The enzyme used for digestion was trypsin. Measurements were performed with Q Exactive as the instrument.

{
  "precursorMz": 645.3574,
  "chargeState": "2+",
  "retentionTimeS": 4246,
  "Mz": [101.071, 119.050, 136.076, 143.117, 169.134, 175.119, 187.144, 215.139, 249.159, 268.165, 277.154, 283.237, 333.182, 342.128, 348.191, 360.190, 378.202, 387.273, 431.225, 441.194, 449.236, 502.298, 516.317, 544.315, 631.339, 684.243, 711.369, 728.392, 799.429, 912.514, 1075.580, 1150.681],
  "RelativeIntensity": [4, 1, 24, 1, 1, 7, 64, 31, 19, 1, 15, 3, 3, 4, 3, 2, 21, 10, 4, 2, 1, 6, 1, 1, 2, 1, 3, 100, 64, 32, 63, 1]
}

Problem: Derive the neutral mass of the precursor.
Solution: 1288.700 Da, which is the difference m/z − 1.00728 multiplied by 2.

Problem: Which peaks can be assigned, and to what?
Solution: 175.12 [y1+ +R] | 387.27 [y3+ +VL] | 502.30 [y4+ +D] | 631.34 [y5+ +E] | 728.39 [y6+ +P] | 799.43 [y7+ +A] | 912.51 [y8+ +L] | 1075.58 [y9+ +Y] | 215.14 [b2+ +TI] | 378.20 [b3+ +Y] | 711.37 [y6-NH3+] | 360.19 [b3-H2O+] | 544.32 [b5-H2O+] | 187.14 [a2+] | 249.16 [internal IY-CO] | 277.15 [internal IY] | 342.13 [internal PED] | 348.19 [internal YLA] | 441.19 [internal PEDV] | 136.08 [immonium Y]

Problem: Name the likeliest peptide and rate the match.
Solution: TIYLAPEDVLR
Conf.: confident, 99%
Runners-up: none

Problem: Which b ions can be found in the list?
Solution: b2 and b3.

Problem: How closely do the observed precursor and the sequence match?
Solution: The computed m/z is 645.3586; the error is therefore -1.9 ppm.

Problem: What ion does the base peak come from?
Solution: The peak at m/z 728.392 is the ion y6+, which here means the last 6 residues (PEDVLR), charge 1+.

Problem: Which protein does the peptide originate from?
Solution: Male fertility factor kl3 (kl-3, A8Y5B7), residues 935 to 945.